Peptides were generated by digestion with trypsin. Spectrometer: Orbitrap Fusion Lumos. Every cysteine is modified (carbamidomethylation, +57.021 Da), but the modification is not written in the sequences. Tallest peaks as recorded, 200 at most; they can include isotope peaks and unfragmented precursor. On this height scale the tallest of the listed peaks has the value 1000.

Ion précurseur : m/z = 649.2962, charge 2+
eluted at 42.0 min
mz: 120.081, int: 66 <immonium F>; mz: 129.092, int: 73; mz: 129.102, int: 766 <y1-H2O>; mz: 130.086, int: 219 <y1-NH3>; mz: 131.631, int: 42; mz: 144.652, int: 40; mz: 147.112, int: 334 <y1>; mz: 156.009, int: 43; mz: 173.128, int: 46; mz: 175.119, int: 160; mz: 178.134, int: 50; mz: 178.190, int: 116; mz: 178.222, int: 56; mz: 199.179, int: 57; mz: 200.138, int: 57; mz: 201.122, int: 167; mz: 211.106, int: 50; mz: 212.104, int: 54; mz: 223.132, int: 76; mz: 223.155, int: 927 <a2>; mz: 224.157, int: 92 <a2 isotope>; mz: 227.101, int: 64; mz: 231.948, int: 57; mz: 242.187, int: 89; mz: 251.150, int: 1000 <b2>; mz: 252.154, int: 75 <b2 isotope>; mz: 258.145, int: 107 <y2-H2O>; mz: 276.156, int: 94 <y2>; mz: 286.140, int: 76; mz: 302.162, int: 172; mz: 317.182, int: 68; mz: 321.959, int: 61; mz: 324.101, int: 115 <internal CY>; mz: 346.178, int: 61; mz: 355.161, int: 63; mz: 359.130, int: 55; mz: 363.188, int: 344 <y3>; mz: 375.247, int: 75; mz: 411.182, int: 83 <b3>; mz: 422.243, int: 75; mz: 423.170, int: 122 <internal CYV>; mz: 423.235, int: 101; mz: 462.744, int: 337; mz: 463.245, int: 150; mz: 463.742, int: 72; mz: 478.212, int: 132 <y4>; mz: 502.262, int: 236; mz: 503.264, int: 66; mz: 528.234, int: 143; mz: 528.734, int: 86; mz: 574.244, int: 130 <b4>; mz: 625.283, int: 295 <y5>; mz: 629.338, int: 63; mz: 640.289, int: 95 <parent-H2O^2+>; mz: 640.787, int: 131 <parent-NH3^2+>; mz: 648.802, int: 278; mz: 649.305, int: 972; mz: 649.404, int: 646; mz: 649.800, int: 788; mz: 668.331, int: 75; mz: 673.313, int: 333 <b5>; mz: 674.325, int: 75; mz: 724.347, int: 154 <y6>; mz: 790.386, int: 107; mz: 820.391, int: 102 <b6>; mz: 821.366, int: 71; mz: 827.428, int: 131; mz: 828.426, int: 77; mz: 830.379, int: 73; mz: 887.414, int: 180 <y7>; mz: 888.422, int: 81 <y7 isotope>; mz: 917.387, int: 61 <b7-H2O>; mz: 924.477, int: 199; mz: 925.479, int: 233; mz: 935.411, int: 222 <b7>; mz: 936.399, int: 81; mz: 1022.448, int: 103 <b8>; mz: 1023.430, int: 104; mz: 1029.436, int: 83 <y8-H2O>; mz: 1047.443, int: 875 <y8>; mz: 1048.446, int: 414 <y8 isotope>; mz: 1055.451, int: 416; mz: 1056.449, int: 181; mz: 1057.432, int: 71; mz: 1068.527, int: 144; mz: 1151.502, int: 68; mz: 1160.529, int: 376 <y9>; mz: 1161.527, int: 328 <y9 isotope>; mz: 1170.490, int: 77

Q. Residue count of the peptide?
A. Its length is 10 residues.

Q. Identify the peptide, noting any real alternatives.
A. HLCYVFDSEK
Estimated probability: 0.99